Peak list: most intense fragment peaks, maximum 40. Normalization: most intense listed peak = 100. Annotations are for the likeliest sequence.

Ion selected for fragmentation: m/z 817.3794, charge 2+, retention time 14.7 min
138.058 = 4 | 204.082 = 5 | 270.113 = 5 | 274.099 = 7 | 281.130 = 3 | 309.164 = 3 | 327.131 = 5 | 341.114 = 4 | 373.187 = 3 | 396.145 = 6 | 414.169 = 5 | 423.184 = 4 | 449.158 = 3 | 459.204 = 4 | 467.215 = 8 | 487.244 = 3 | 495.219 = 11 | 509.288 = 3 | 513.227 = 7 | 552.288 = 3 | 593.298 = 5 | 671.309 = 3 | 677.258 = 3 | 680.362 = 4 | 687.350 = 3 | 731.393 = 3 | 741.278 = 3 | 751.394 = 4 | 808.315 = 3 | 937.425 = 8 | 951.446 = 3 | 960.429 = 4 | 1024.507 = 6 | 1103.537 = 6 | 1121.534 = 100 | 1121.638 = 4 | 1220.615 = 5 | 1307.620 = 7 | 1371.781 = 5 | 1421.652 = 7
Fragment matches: 1121.534 (y11); 495.219 (b6-H2O); 937.425 (y9); 513.227 (b6); 1421.652 (y15); 1307.620 (y13); 396.145 (b5-H2O); 1024.507 (y10); 1103.537 (y11-H2O); 414.169 (b5); 327.131 (b4); 1220.615 (y12); 593.298 (y5); 270.113 (b3); 751.394 (y7); 680.362 (y6)
Sequence: DPGGSVPSGEASAAFER (confident)
Modifications: none; Measured neutral mass: 1632.744 Da; Order not fixed by the main ion series: D1-P2, G9-E10, A13-R17

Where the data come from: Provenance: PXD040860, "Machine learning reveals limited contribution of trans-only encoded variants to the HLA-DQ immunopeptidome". The origin of the sample is Homo sapiens. Sample details: run type: fraction series; strain: IHW09052; material: HLA-homozygous B lymphoblastoid cells; medium: RPMI with 15% fetal bovine serum and sodium pyruvate; extract: HLA-DQ-bound peptides (SPVL3 antibody affinity eluate); fraction: RP-HPLC fraction 18. The peptides went into the measurement without being digested by a protease. Note that the instrument was TripleTOF 5600.